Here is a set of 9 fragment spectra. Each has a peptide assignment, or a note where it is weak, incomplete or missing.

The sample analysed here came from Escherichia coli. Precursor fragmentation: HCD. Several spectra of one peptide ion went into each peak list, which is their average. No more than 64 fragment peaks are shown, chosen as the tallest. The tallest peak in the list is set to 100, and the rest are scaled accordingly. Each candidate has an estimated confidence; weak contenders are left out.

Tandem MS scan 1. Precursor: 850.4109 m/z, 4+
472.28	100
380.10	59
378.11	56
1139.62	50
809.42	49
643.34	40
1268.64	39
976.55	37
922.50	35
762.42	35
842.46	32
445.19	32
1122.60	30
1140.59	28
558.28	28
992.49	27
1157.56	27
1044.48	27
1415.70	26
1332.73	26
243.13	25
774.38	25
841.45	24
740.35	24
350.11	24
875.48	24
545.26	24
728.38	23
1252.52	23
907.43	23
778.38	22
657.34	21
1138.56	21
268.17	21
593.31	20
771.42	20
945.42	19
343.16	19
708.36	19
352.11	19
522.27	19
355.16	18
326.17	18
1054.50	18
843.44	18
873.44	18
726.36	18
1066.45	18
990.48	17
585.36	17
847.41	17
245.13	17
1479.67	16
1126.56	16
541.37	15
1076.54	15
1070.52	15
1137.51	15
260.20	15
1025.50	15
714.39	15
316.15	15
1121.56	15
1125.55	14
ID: GAPNC(cam)LLLADLPFMAYATPEQAFENAATVM(ox)R
Estimated confidence: probable
Calculated mass: 3397.6145 Da; Protein: 3-methyl-2-oxobutanoate hydroxymethyltransferase (panB, P31057); Location: 75-105
Explained peaks:
522.27	y4
593.31	y5
708.36	b7-H2O
714.39	y7-CH4SO
726.36	b7
740.35	y13++
778.38	y7
843.44	y8-CH4SO
907.43	y8
1025.50	b10
1054.50	y9
1121.56	b11-NH3
1125.55	y10
1126.56	y10 13C
1138.56	b11
1415.70	y13-CH4SO
1479.67	y13

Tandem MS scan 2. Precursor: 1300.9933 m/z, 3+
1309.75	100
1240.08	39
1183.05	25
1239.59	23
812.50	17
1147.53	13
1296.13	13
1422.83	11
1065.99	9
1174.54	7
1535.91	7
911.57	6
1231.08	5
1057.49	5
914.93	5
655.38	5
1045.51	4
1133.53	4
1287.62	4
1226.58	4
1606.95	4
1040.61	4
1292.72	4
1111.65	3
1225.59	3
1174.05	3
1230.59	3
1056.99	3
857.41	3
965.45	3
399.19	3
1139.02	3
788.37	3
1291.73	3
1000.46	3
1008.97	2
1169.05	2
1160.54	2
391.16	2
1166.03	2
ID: FAGDLFHTRPLEEEADTSN(deam)YALIPTAEVPLTNLVR
Estimated confidence: probable
Calculated mass: 3899.9581 Da; Protein: Serine--tRNA ligase (serS, P0A8L1); Location: 213-247
Explained peaks:
391.16	b4
399.19	int. PTAE
655.38	y12++
788.37	b7
812.50	y7
857.41	b15++
911.57	y8
914.93	b16++
965.45	b17++
1000.46	b18-NH3++
1008.97	b18++
1040.61	y9
1045.51	b9
1111.65	y10
1139.02	b20-H2O++
1174.54	b21-H2O++
1231.08	b22-H2O++
1240.08	b22++
1287.62	b23-H2O++
1291.73	y12-H2O
1292.72	y12-NH3
1309.75	y12
1422.83	y13
1535.91	y14
1606.95	y15

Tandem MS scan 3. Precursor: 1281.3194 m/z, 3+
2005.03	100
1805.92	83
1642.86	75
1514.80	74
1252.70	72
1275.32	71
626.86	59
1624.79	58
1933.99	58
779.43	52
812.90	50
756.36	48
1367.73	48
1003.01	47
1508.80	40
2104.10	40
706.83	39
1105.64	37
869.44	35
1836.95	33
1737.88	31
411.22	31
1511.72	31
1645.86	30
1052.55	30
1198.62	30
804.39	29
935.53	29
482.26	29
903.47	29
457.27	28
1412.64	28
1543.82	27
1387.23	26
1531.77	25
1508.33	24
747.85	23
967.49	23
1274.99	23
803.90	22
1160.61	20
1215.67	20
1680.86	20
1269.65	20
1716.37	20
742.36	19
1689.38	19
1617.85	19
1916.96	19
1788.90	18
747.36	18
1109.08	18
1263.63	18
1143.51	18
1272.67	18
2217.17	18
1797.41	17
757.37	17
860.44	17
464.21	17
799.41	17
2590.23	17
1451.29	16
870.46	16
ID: FTN(deam)TSGFANKTQDVLLVAQYQFDFGLRPSIAYTK
Estimated confidence: probable
Other possibilities: FTNTSGFAN(deam)KTQDVLLVAQYQFDFGLRPSIAYTK (outside chance)
Too few site-determining ions to place the modification firmly.
Calculated mass: 3840.9363 Da; Protein: Outer membrane porin F (ompF, P02931); Location: 266-299
Explained peaks, taking the likeliest candidate:
411.22	y3
482.26	y4
626.86	y11++
747.85	b14-H2O++
779.43	y7
804.39	b15-H2O++
903.47	y15++
935.53	y8
967.49	y16++
1003.01	y17++
1052.55	y18++
1105.64	y10
1109.08	y19++
1198.62	y32+++
1252.70	y11
1272.67	y22++
1275.32	p-H2O+++
1367.73	y12
1387.23	y24++
1451.29	y25++
1514.80	y13
1543.82	y27++
1642.86	y14
1645.86	y29++
1680.86	b30++
1689.38	y30++
1716.37	b31++
1788.90	y15-NH3
1797.41	y32++
1805.92	y15
1916.96	y16-NH3
1933.99	y16
2005.03	y17
2104.10	y18
2217.17	y19
2590.23	b23

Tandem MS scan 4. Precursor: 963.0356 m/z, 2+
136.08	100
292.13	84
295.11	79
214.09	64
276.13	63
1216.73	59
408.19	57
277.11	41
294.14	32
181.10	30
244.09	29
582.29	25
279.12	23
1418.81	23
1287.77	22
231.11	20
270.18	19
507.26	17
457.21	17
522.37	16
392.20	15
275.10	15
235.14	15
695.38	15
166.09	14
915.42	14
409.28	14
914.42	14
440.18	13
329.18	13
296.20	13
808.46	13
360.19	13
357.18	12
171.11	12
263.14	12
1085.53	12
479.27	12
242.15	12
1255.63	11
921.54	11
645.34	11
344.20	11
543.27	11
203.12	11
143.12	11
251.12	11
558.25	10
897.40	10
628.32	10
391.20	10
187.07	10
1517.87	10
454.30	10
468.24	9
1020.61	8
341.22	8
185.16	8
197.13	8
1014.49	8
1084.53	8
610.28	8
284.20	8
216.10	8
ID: FM(ox)LVMAPVVLLINGYTK
Estimated confidence: secure
Calculated mass: 1924.0566 Da; Protein: Magnesium-transporting ATPase, P-type 1 (mgtA, P0ABB8); Location: 295-311
Explained peaks:
136.08	imm Y
231.11	b2-CH4SO
295.11	b2
296.20	int. PVV
341.22	int. LIN
344.20	b3-CH4SO
360.19	int. M(ox)LV
408.19	b3
409.28	int. PVVL
454.30	int. LLIN
468.24	y4
479.27	a4
507.26	b4
522.37	int. PVVLL
582.29	y5
645.34	b6-CH4SO
695.38	y6
808.46	y7
921.54	y8
1020.61	y9
1216.73	y11
1287.77	y12
1418.81	y13
1517.87	y14

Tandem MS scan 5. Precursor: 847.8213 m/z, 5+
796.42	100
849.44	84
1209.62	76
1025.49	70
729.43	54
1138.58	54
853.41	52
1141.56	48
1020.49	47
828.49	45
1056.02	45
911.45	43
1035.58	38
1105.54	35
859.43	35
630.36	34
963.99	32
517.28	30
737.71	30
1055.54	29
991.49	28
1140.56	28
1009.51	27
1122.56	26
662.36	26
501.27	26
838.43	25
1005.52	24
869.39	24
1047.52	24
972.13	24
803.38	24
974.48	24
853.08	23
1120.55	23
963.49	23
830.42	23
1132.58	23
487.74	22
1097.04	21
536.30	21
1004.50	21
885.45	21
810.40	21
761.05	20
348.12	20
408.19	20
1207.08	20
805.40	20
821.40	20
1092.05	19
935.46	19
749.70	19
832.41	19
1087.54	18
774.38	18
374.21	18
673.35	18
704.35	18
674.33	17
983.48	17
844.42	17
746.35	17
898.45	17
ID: ETC(cam)HEVLKELGTKDDLLEVAM(ox)ELENIALNDPYFIEK
Estimated confidence: probable
Calculated mass: 4234.0701 Da; Protein: Citrate synthase (gltA, P0ABH7); Location: 321-356
Explained peaks:
348.12	int. AM(ox)E
408.19	int. PYF
536.30	y4
704.35	b18+++
761.05	b20+++
774.38	y13-H2O++
796.42	y6
844.42	p-NH3^5
853.08	b22+++
853.41	b22+++ 13C
869.39	b7
911.45	y7
991.49	b17++
1004.50	y17-H2O++
1009.51	b26+++
1025.49	y8
1047.52	b18-NH3++
1056.02	b18++
1097.04	b19-NH3++
1105.54	b19++
1120.55	y9-H2O
1132.58	b20-NH3++
1138.58	y9
1209.62	y10

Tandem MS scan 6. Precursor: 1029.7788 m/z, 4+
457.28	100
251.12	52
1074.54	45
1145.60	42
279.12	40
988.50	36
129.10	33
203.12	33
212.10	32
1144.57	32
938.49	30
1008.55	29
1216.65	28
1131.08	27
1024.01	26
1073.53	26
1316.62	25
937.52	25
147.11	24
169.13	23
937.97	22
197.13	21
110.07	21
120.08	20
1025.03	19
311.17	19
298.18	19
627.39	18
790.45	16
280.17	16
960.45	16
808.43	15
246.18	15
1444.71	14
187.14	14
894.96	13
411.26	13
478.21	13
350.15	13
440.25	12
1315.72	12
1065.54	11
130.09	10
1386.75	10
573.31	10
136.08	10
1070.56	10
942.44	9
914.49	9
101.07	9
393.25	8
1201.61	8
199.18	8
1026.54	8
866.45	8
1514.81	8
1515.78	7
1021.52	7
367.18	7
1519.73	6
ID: FMAQ(deam)MLTHIAGDKPVTILTATSGDTGAAVAHAFYGLPNVK
Estimated confidence: secure
Calculated mass: 4115.0860 Da; Protein: Threonine synthase (thrC, P00934); Location: 113-152
Explained peaks:
110.07	imm H
120.08	imm F
129.10	y1-H2O
130.09	y1-NH3
136.08	imm Y
147.11	y1
169.13	int. PV-CO
197.13	int. PV
212.10	int. PN
246.18	y2
251.12	a2
279.12	b2
280.17	int. PVT-H2O
298.18	int. PVT
311.17	int. PNV
350.15	b3
411.26	int. PVTI
440.25	y4-NH3
457.28	y4
573.31	y10++
627.39	y6
790.45	y7
808.43	y16++
937.52	y8
937.97	y19++
938.49	y19++ 13C
988.50	y20++
1008.55	y9
1024.01	y21++
1026.54	b19-H2O++
1065.54	y22-H2O++
1131.08	y23++
1145.60	y10
1216.65	y11
1315.72	y12
1386.75	y13
1514.81	y15

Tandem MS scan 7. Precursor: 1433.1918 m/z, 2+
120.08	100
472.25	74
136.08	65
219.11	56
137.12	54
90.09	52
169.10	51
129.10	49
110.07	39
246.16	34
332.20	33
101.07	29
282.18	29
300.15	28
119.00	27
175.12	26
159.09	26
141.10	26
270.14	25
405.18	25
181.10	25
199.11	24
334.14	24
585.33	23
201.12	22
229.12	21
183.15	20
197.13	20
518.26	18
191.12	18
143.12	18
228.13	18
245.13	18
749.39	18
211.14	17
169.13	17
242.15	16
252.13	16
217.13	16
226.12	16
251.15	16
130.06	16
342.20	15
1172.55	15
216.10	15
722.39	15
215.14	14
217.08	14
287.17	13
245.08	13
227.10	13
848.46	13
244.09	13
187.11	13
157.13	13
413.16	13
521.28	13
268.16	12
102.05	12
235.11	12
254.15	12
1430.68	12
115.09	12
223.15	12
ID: FAIIDAVN(deam)GEEYLSGLAECFHLPEAR
Estimated confidence: probable
Calculated mass: 2864.3691 Da; Protein: Acetate kinase (ackA, P0A6A3); Location: 18-43
Explained peaks:
102.05	imm E
110.07	imm H
120.08	imm F
136.08	imm Y
175.12	y1
191.12	a2
219.11	b2
242.15	int. GLA
246.16	y2
300.15	int. IDA
332.20	b3
342.20	int. IID
472.25	y4
585.33	y5
722.39	y6
1172.55	y10

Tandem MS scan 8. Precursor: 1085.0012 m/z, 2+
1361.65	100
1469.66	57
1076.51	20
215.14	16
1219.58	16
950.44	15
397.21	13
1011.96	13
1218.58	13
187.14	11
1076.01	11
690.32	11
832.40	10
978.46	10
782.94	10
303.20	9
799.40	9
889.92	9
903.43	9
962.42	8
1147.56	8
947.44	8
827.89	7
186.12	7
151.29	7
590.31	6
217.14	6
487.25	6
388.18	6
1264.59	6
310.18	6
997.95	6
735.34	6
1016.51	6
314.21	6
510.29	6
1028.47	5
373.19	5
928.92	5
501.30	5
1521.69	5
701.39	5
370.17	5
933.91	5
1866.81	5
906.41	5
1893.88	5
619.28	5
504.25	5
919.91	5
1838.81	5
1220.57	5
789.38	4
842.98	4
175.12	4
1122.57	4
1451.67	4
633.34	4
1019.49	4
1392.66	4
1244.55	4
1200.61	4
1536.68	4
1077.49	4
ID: FKDDVN(deam)EVRN(deam)GMEC(cam)GIGVK
Estimated confidence: probable
Calculated mass: 2167.9878 Da; Protein: Translation initiation factor IF-2 (infB, P0A705); Location: 848-866
Explained peaks:
303.20	y3
373.19	b3-H2O
633.34	y6
832.40	y15++
889.92	y16++
933.91	b16++
947.44	y17++
950.44	y9
962.42	b17++
1011.96	b18++
1076.01	p-H2O++
1076.51	p-NH3++
1219.58	b10
1220.57	b10 13C
1536.68	b13
1838.81	a16
1866.81	b16
1893.88	y17

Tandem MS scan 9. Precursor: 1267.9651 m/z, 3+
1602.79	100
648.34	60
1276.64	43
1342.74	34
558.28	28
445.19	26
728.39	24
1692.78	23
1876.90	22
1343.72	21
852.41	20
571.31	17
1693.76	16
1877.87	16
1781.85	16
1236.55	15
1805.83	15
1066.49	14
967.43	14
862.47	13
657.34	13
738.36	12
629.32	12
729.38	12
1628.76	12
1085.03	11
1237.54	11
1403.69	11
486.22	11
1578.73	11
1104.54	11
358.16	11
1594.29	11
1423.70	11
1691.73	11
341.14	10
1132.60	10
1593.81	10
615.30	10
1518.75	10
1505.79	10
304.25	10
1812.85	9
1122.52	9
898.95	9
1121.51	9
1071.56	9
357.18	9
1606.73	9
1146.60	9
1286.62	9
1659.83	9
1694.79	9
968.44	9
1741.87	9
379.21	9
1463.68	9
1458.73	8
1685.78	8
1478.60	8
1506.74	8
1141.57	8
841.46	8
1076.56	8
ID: FLQFMVSPAFQNAIPTGNWM(ox)YPVANVTLPAGFEK
Estimated confidence: uncertain
Explained peaks:
648.34	y6
862.47	y8
1104.54	y20++
1342.74	y13
1343.72	y13 13C
1505.79	y14
1518.75	y28++